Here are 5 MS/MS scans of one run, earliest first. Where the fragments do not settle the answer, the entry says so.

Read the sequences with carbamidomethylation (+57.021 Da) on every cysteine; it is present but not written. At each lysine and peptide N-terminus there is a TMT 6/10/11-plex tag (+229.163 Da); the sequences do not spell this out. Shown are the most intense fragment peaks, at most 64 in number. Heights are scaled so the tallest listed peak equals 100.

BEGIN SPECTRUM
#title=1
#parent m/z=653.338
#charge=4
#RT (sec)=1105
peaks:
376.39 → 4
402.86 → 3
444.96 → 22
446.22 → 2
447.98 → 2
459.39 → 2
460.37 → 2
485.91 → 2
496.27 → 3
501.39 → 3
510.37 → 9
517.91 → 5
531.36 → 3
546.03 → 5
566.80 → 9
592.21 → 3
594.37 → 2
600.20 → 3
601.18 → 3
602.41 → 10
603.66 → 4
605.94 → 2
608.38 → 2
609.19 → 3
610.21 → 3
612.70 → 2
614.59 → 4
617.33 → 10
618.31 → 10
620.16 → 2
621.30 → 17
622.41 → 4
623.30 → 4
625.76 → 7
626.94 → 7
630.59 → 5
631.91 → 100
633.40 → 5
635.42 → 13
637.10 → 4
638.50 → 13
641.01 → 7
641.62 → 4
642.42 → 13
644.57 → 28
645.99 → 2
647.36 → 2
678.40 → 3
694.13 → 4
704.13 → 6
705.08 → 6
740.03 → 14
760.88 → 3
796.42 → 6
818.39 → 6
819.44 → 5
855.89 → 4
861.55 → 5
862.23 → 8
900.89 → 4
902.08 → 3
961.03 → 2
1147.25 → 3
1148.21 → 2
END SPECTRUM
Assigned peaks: 444.96 (y6++), 501.39 (b2), 510.37 (b7++), 566.80 (b8++), 602.41 (b9++), 740.03 (y12++), 760.88 (b12++)
Plausible peptides:
#1 RDSSESQLASTESDKPTTGR 99%
Source protein: Protein ARK2N (ARK2N, Q96B23)
Species: Homo sapiens
Measured neutral mass: 2609.323 Da
Order not shown by the fragments: R1-D2, S3-Q7, S10-E12, S13-D14, K15-R20

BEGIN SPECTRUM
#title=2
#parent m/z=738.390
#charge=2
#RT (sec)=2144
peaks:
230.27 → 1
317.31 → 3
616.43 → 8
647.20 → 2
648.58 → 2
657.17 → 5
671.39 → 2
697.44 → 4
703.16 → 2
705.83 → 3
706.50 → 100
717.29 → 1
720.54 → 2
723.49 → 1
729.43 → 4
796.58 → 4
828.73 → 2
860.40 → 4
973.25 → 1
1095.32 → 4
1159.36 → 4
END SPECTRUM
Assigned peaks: 317.31 (b1), 616.43 (y6), 729.43 (precursor-H2O++), 860.40 (b6), 1159.36 (y11)
Plausible peptides:
#1 SPGM(+15.99)LEPLGSSR 60%
#2 something else 40%
Measured neutral mass: 1474.765 Da

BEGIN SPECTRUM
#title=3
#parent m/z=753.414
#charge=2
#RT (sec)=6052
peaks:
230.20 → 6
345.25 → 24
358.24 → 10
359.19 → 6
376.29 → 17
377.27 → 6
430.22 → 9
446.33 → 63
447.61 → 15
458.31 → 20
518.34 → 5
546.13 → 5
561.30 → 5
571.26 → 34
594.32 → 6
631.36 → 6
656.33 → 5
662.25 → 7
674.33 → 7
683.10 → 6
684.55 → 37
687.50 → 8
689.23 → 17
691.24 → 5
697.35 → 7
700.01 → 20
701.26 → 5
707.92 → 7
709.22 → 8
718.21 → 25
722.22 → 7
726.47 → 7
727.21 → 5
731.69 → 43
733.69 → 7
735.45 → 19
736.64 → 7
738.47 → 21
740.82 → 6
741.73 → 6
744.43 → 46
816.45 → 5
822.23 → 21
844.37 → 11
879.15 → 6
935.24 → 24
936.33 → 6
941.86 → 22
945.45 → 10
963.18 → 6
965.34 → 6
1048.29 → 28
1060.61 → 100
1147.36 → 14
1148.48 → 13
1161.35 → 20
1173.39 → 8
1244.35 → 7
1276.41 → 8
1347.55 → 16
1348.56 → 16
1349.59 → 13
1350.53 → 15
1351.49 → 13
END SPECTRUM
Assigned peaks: 345.25 (b1), 430.22 (a2), 446.33 (y4), 458.31 (b2), 561.30 (y5), 571.26 (b3), 656.33 (a4), 662.25 (y6), 684.55 (b4), 744.43 (precursor-H2O++), 816.45 (a5), 822.23 (y7), 844.37 (b5), 935.24 (y8), 936.33 (y8 13C), 945.45 (b6), 1048.29 (y9), 1060.61 (b7), 1161.35 (y10), 1173.39 (b8)
Plausible peptides:
#1 DILLCTDIASR 99%
Source protein: Probable ATP-dependent RNA helicase DDX28 (DDX28, Q9NUL7)
Species: Homo sapiens
Measured neutral mass: 1504.813 Da
Order not shown by the fragments: A9-R11

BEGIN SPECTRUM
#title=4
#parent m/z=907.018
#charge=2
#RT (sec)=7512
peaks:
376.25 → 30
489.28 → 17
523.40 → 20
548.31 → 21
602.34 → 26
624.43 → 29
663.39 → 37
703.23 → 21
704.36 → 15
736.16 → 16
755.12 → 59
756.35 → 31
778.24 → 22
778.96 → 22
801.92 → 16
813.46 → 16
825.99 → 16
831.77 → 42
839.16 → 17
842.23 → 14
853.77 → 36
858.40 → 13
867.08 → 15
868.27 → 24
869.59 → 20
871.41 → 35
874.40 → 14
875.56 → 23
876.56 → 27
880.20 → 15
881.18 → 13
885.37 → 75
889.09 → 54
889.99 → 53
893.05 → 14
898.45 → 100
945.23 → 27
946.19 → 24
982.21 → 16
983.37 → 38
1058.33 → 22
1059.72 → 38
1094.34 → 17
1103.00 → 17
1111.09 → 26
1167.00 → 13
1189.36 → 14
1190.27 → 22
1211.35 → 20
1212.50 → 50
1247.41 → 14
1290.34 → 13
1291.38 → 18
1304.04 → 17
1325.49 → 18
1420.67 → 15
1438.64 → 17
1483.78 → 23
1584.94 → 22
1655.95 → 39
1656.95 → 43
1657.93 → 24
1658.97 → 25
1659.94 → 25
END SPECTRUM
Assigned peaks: 376.25 (y1), 489.28 (b3), 523.40 (y2), 602.34 (b4), 624.43 (y3), 703.23 (b5), 755.12 (y4), 813.46 (b6-H2O), 868.27 (y5), 898.45 (precursor-H2O++), 1420.67 (b11-NH3)
Plausible peptides:
#1 TGTLTQNIMTFK 99%
Measured neutral mass: 1812.021 Da
Order not shown by the fragments: T1-T3, Q6-N7

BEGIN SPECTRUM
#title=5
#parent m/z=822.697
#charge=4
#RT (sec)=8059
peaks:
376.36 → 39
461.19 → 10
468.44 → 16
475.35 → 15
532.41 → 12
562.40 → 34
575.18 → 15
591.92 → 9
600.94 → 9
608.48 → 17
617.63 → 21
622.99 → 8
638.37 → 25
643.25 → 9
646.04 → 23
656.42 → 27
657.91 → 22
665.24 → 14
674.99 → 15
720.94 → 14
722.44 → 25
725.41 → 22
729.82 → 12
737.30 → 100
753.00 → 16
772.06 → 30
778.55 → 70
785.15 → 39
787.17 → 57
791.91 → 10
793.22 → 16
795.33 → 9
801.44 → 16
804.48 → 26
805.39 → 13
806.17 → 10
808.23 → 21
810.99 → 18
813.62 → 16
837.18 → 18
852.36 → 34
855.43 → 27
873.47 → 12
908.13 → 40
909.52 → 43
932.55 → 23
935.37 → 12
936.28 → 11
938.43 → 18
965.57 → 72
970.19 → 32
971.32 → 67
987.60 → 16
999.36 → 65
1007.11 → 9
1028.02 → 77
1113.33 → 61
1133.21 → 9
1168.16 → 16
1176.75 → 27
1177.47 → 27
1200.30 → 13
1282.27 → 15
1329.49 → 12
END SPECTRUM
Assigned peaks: 376.36 (y1), 468.44 (y6++), 475.35 (y2), 562.40 (y3), 617.63 (y9++), 643.25 (b4), 674.99 (y10++), 725.41 (y4), 753.00 (y11++), 772.06 (b12++), 855.43 (b6-NH3), 873.47 (y13++), 987.60 (y15++), 1028.02 (b16++), 1168.16 (b19-H2O++), 1177.47 (b19++), 1282.27 (b21++)
Plausible peptides:
#1 SNLVDNTNQVEVLQRDPNSPLYSVK 99%
Measured neutral mass: 3286.759 Da
Order not shown by the fragments: S1-V4, D5-V10, E11-V12, L13-Q14, P17-S19, P20-L21

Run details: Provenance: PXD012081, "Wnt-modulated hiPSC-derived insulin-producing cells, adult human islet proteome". Taxonomy: Homo sapiens. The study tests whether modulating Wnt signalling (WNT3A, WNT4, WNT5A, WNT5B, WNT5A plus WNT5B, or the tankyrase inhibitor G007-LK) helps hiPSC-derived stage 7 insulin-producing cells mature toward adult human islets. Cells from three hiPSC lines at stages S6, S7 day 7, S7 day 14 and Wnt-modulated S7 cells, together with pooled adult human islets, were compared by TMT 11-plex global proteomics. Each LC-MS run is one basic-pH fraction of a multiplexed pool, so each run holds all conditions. Experimental condition: run type: fraction series; material: hiPSC-derived pancreatic endocrine cells and adult pancreatic islets (mixed in TMT pool); extract: basic pH reversed-phase peptide fraction. Protein cleavage by trypsin. The fragmentation method was CID, and the measurements were made on Orbitrap Fusion. Fragment m/z values are accurate only to about 0.5.